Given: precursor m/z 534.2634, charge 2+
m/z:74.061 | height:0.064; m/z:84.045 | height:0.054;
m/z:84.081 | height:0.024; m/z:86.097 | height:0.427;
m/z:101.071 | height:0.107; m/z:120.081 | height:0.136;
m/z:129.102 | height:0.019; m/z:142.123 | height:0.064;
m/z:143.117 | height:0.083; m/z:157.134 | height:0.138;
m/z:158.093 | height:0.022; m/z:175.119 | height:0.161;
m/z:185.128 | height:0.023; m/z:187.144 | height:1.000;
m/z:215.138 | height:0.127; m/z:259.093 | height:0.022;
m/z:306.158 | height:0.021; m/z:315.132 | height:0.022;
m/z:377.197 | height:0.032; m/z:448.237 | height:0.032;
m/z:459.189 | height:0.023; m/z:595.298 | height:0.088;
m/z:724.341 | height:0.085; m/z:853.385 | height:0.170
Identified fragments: a2 at 187.144; Imm-L/I at 86.097; y7 at 853.385; y1 at 175.119; Imm-F at 120.081; b2 at 215.138; y5 at 595.298; y6 at 724.341; a1 at 74.061; Imm-E-18 at 84.045; y4 at 448.237; y3 at 377.197; y1-17 at 158.093; EE internal at 259.093; y2 at 306.158
Likeliest peptide: TIEEFAAMR (firm, 99%)
Modified residues: none; Elemental formula: C46H74N12O15S; Error: +0.5 ppm; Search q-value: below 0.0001; Precursor neutral mass: 1066.512 Da; Residues whose order the peaks leave open: T1-I2

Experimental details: The material is from Microbacterium sp. LEw-1055. Sample details: strain: Viu22. The peptides result from digestion with trypsin. Instrument: Q Exactive HF.